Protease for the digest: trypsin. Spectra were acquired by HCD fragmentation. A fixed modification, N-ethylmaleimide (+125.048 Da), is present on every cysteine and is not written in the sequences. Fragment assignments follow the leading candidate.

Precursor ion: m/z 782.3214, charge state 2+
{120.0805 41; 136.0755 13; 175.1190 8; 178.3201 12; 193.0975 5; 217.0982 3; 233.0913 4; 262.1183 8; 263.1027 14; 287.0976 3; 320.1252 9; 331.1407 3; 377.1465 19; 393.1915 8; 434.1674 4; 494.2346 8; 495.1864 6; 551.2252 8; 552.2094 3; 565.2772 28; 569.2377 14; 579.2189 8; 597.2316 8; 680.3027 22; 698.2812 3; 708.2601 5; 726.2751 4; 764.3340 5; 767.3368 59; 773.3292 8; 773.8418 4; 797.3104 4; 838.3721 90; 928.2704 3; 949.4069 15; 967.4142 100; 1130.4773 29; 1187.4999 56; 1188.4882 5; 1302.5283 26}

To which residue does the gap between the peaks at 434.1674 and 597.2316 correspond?
Gap of 163.0642 observed, consistent with residue mass 163.0633 for tyrosine (Y).

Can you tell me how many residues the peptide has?
The peptide is 15 residues long.

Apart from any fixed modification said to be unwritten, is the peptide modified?
No, there is none to report.

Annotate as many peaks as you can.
[(967.4142, "y9"), (838.3721, "y8"), (767.3368, "y7"), (1187.4999, "y11"), (120.0805, "imm F"), (1130.4773, "y10"), (565.2772, "y5"), (1302.5283, "y12"), (680.3027, "y6"), (377.1465, "b4"), (949.4069, "y9-18"), (263.1027, "internal FD"), (569.2377, "a6"), (136.0755, "imm Y"), (320.1252, "internal GFD"), (579.2189, "b6-18"), (262.1183, "b3"), (393.1915, "y3"), (494.2346, "y4"), (597.2316, "b6"), (175.1190, "y1"), (708.2601, "b7-18"), (434.1674, "b5"), (726.2751, "b7"), (797.3104, "b8"), (698.2812, "a7")]

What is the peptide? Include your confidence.
GGFDGYEASDATSMR (very high, 99%)

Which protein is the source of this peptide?
Vacuolar protein 14 C-terminal Fig4p binding-domain containing protein (AAT19DRAFT_13903, A0A2T0AA41, Rhodotorula toruloides), residues 1013 to 1027.